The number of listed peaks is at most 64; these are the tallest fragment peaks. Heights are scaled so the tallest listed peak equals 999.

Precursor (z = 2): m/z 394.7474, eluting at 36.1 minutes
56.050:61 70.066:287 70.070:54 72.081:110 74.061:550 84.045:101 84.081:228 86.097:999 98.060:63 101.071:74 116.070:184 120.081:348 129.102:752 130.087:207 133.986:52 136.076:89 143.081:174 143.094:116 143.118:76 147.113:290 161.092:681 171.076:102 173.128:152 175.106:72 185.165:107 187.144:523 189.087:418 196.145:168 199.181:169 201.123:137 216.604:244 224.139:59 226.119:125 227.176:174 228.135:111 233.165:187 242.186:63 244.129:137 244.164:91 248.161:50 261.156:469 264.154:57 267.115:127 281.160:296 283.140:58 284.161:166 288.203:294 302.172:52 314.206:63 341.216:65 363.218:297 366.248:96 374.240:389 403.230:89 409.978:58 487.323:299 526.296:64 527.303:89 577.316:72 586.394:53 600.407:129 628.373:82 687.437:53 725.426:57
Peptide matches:
1. TSLILNK [very strong, 99%]
Modified residues: none
Chemical formula: C35H65N9O11
Mass error: -0.1 ppm
Matched intensity: 57%
Cleavages seen: 6 of 6
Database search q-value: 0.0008
Source protein: E3 ubiquitin-protein ligase MYCBP2 (Mycbp2, Q7TPH6)
Protein positions: 2267-2273
What each peak is:
56.050 61 ?
70.066 287 ?
70.070 54 ?
72.081 110 ?
74.061 550 a1
84.045 101 ?
84.081 228 immonium K-NH3
86.097 999 immonium L/I
98.060 63 ?
101.071 74 ?
116.070 184 ?
120.081 348 ?
129.102 752 y1-H2O
130.087 207 y1-NH3
133.986 52 ?
136.076 89 ?
143.081 174 ?
143.094 116 ?
143.118 76 ?
147.113 290 y1
161.092 681 a2
171.076 102 b2-H2O
173.128 152 SL-CO internal
175.106 72 ?
185.165 107 ?
187.144 523 ?
189.087 418 b2
196.145 168 ?
199.181 169 LI-CO internal
201.123 137 SL internal
216.604 244 ?
224.139 59 ?
226.119 125 ?
227.176 174 LI internal
228.135 111 LN internal
233.165 187 ?
242.186 63 ?
244.129 137 y2-NH3
244.164 91 y4^2
248.161 50 ?
261.156 469 y2
264.154 57 ?
267.115 127 ?
281.160 296 ?
283.140 58 ?
284.161 166 b3-H2O
288.203 294 ?
302.172 52 b3
314.206 63 SLI internal
341.216 65 ILN internal
363.218 297 ?
366.248 96 ?
374.240 389 y3
403.230 89 ?
409.978 58 ?
487.323 299 y4
526.296 64 ?
527.303 89 ?
577.316 72 ?
586.394 53 ?
600.407 129 y5
628.373 82 ?
687.437 53 y6
725.426 57 ?

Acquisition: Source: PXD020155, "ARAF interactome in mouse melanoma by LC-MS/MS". organism=Mus musculus. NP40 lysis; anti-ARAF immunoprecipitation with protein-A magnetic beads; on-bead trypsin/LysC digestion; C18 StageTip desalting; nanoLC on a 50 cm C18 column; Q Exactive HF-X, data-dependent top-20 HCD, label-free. Sample details: strain: NRAS-mutated mouse melanoma cells; material: cultured melanoma cells; medium: HAM F-12 with 10% fetal bovine serum; extract: anti-ARAF immunoprecipitation, on-bead tryptic digest. Digested with trypsin. Fragmentation by HCD; spectra measured on Q Exactive HF-X.